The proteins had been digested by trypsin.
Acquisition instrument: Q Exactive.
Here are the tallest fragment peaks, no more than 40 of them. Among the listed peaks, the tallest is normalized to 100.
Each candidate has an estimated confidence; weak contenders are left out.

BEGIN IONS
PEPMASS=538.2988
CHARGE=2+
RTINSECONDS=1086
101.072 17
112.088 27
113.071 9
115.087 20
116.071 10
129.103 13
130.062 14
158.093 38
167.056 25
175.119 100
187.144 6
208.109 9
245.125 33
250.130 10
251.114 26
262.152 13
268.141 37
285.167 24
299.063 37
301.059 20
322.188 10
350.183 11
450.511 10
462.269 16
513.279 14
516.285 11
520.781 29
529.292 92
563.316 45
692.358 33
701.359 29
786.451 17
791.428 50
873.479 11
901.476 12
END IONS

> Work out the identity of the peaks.
  175.119 y1 +R
  262.152 y2 +S
  462.269 y4 +SI
  563.316 y5 +T
  692.358 y6 +E
  791.428 y7 +V
  285.167 b2 +QR
  513.279 b4 +VE
  701.359 b6 +TS
  901.476 b8 +IS
  158.093 y1-NH3
  245.125 y2-NH3
  268.141 b2-NH3
  101.072 a1
  873.479 a8
  529.292 parent-H2O(2+)
  112.088 imm(R-NH3)

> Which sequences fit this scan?
1. QRVETSISR - 99%

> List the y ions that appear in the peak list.
y1, y2, y4, y5, y6 and y7.